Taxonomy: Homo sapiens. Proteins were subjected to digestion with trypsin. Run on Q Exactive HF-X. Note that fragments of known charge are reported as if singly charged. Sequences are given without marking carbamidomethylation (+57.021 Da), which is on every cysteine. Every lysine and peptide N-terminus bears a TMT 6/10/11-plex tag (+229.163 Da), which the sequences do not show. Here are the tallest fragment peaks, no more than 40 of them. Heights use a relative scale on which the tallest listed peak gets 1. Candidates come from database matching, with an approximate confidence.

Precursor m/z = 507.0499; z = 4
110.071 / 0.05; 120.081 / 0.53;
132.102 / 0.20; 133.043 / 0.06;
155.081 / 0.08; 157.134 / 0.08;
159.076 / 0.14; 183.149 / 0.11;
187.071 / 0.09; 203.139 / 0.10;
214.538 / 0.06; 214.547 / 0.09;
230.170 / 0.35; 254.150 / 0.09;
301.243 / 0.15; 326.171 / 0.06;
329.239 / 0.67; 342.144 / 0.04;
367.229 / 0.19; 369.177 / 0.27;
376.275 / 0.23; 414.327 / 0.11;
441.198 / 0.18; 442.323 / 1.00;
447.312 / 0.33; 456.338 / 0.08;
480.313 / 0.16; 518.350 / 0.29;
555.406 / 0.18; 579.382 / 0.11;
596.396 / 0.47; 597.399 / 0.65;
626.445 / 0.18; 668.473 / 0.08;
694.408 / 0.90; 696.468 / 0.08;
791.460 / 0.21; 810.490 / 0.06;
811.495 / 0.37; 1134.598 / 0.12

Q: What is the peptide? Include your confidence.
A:
* HLVDPIDDLFLAAK (99%)

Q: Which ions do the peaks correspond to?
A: 376.28 [y1]; 447.31 [y2]; 518.35 [y3]; 367.23 [b1]; 480.31 [b2]; 579.38 [b3]; 694.41 [b4]; 791.46 [b5]; 1134.60 [b8]; 326.17 [internal DPI]; 441.20 [internal DPID]; 110.07 [H immonium]; 120.08 [F immonium]; 230.17 [tag ion]

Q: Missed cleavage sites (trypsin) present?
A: No site was missed.

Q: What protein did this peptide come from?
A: D-glutamate cyclase, mitochondrial (DGLUCY, Q7Z3D6), residues 455 to 468.

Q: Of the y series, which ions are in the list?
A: y1, y2 and y3.

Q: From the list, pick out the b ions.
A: b1, b2, b3, b4, b5 and b8.